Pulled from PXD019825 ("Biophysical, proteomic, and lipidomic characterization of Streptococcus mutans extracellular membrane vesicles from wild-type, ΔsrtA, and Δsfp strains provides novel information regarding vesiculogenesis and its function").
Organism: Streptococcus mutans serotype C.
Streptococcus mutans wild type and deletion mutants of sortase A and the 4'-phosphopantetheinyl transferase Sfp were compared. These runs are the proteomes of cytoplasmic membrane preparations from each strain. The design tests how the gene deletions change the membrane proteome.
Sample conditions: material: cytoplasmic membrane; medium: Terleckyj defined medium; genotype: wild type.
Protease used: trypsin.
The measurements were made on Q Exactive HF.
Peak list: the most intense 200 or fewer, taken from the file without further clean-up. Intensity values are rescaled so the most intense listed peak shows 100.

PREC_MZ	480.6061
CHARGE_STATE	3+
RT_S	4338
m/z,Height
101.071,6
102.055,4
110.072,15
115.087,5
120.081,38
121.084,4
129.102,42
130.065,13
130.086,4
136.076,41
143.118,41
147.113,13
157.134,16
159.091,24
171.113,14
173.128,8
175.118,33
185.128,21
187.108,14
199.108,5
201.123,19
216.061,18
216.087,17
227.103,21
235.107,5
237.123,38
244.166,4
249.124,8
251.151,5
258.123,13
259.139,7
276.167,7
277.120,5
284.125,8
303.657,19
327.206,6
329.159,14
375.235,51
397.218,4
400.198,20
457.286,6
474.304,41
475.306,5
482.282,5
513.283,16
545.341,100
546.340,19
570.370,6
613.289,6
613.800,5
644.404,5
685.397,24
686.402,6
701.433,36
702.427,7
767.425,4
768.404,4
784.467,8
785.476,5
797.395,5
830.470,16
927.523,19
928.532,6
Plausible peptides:
#1 IAAWAPEGVAVVTR: 0.99
Elemental formula: C66H106N18O18; Calculated monoisotopic mass: 1438.7932 Da; Error: +2.2 ppm; Share of listed intensity explained: 59%; Bonds covered: 10 of 13; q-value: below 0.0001; Protein's organism: Streptococcus mutans; Observed mass: 1438.796 Da; Residues whose order the peaks leave open: I1-A2, A3-A5
Annotation: 102.055: E immonium | 143.118: int VA-CO | 157.134: a2 | 159.091: W immonium | 171.113: int VA | 173.128: int VT-CO | 175.118: y1 | 185.128: b2 | 199.108: int PE-CO | 201.123: int VT | 227.103: int PE | 258.123: int AW | 259.139: y2-NH3 | 276.167: y2 | 284.125: int PEG | 329.159: int AAW | 375.235: y3 | 400.198: int AAWA | 474.304: y4 | 475.306: y4 isotope | 513.283: b5 | 545.341: y5 | 546.340: y5 isotope | 644.404: y6 | 701.433: y7 | 830.470: y8 | 927.523: y9 | 928.532: y9 isotope
Likely interfering peptide: TYEFLVDLGRPK [z=3] - 147.113: y1 | 244.166: y2 | 457.286: y4 | 570.370: y5 | 685.397: y6 | 784.467: y7